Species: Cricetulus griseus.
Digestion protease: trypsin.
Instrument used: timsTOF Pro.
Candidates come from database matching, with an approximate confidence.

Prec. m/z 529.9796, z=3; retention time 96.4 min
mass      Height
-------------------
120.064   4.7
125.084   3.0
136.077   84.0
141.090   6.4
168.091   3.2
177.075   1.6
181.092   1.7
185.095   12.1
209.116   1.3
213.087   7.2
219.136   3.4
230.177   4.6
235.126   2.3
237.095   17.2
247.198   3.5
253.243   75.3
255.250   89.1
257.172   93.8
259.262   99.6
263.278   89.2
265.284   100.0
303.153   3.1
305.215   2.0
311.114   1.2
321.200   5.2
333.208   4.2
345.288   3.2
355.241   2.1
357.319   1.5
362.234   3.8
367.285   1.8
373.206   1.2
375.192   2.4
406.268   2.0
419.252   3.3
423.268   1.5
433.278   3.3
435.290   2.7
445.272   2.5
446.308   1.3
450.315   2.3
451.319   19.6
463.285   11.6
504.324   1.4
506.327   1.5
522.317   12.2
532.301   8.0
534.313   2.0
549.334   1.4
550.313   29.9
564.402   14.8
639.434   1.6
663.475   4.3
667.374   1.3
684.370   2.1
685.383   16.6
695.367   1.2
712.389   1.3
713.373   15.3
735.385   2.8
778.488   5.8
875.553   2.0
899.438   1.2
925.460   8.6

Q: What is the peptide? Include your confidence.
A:
#1 (+304.21)-GTSYPDVLK(+304.21) (99%)

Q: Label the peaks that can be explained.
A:
m/z 451.319: y1+
m/z 564.402: y2+
m/z 663.475: y3+
m/z 778.488: y4+
m/z 875.553: y5+
m/z 362.234: b1+
m/z 463.285: b2+
m/z 550.313: b3+
m/z 713.373: b4+
m/z 925.460: b6+
m/z 445.272: b2-H2O+
m/z 532.301: b3-H2O+
m/z 695.367: b4-H2O+
m/z 435.290: a2+
m/z 522.317: a3+
m/z 685.383: a4+
m/z 136.077: imm. Y
m/z 305.215: cleaved tag

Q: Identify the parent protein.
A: Serine protease 1 (PRSS1, P00760, Bos taurus), residues 151 to 159.

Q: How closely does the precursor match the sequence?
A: The deviation from the calculated m/z of 529.9794 is +0.3 ppm.

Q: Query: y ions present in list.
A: y1, y2, y3, y4 and y5.